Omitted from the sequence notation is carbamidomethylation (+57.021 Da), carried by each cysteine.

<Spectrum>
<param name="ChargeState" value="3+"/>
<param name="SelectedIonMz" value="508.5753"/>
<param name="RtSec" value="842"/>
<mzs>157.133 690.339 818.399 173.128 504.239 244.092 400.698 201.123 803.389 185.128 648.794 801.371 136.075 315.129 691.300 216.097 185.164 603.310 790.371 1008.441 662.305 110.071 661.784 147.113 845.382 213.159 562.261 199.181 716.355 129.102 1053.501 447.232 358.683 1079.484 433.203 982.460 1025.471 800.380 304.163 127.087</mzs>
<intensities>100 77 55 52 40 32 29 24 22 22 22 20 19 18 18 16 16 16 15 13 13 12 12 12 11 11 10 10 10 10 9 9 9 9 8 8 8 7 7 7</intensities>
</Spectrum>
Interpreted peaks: 147.113 = y1; 447.232 = y3; 562.261 = y4; 691.300 = y5; 982.460 = y7; 1053.501 = y8; 648.794 = y10++; 129.102 = y1-H2O; 110.071 = immonium H; 136.075 = immonium Y
Shortlist:
#1 [Carbamyl]-AINEAYKEDYHK | tentative, 50%
#2 AINEAYK[Carbamyl]EDYHK | doubtful, 30%
#3 another sequence or form | doubtful, 20%
Localization is not certain.

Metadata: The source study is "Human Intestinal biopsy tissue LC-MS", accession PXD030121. Source species: Homo sapiens. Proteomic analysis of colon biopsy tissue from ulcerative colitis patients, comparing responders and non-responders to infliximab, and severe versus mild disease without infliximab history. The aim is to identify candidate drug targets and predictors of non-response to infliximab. Conditions of this sample: material: colon biopsy tissue; clinical group: severe ulcerative colitis; treatment: none (no infliximab history). The sample was digested using trypsin. Mass spectrometer: Orbitrap Exploris 480. Fragmentation method: HCD.